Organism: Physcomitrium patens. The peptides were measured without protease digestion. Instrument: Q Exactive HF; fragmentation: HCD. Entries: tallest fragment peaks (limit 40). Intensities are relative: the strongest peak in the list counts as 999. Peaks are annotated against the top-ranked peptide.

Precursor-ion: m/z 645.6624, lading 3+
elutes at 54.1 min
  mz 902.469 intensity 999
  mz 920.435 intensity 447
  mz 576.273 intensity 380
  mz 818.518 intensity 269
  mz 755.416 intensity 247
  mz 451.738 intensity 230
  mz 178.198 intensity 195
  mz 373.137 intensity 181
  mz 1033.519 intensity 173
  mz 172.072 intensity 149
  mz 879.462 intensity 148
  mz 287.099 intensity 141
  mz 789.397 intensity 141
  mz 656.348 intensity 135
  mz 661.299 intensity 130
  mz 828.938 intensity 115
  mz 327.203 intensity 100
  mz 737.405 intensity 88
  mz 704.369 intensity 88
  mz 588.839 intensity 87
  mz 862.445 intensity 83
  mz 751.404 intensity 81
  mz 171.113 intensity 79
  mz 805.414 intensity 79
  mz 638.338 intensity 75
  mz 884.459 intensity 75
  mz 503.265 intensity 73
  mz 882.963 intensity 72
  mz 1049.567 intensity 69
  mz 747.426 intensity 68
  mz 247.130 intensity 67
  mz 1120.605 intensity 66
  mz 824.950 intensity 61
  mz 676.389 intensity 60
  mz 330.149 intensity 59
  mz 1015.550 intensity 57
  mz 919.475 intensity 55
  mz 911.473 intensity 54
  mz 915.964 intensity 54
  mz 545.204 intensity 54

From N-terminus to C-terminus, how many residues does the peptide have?
Residue count: 18.

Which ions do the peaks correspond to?
y2 at 247.130 | y5 at 576.273 | y6 at 704.369 | y7 at 805.414 | y8 at 902.469 | y8²⁺ at 451.738 | y9 at 1015.550 | y15²⁺ at 824.950 | b2 at 172.072 | b3 at 287.099 | b7 at 661.299 | b8 at 789.397 | b9 at 920.435 | b10 at 1033.519 | y8-H2O at 884.459 | b6-NH3 at 545.204 | internal PTK at 327.203 | internal PMT at 330.149 | internal PTKPMT at 656.348

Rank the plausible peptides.
1. NGDAGFVKMIPTKPMTVE [secure, 99%]

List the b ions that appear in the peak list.
b2, b3, b7, b8, b9 and b10.

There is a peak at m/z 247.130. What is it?
At m/z 247.130 the ion is y2, which denotes the last 2 residues (VE), charge 1+.

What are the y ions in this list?
y2, y5, y6, y7, y8, y9 and y15.

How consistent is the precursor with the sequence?
Calculated m/z: 645.6620; error: +0.6 ppm.